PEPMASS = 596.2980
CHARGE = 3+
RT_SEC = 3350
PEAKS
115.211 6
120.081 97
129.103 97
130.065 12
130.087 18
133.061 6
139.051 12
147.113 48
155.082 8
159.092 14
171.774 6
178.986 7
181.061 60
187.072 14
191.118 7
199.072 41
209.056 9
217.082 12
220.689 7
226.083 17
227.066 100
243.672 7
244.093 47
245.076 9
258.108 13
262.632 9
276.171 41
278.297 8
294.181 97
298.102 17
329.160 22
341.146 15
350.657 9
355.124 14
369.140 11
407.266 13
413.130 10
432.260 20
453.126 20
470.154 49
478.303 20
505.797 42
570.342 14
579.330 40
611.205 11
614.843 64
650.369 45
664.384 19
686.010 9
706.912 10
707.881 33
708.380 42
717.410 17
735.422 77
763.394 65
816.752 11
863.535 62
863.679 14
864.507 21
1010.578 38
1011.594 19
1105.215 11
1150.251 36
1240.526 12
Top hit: EDQDAAFFKAWAIFK (confidence 99%)
Modifications: none; Calculated mass: 1785.8726 Da; Intensity explained: 69%; Species: Homo sapiens; Residues the ladder does not order: E1-D2
Fragment matches: 147.113 (y1); 294.181 (y2); 407.266 (y3); 478.303 (y4); 664.384 (y5); 735.422 (y6); 432.260 (y7 2+); 1010.578 (y8); 505.797 (y8 2+); 579.330 (y9 2+); 614.843 (y10 2+); 650.369 (y11 2+); 707.881 (y12 2+); 245.076 (b2); 129.103 (y1-H2O); 130.087 (y1-NH3); 276.171 (y2-H2O); 763.394 (y13-NH3 2+); 227.066 (b2-H2O); 355.124 (b3-H2O); 470.154 (b4-H2O); 217.082 (a2); 187.072 (int DA); 244.093 (int DQ); 258.108 (int DAA); 329.160 (int AWA); 120.081 (imm(F)); 159.092 (imm(W)); 708.380 (y12 2+ isotope)

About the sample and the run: The origin of the sample is Homo sapiens. Protease used: trypsin. Tandem mass spectra were obtained by HCD.